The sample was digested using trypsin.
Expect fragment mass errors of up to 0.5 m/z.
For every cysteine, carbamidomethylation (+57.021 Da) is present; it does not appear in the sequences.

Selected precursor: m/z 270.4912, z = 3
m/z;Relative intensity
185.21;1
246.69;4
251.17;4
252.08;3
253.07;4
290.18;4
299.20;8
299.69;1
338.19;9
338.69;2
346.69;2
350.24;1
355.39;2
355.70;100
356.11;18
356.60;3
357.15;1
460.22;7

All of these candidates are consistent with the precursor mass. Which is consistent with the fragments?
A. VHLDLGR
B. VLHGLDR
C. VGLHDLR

B; VLHGLDR.

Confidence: strong
Peak identities: 355.70 is y6(2+), 299.20 is y5(2+), 460.22 is y4, 290.18 is y2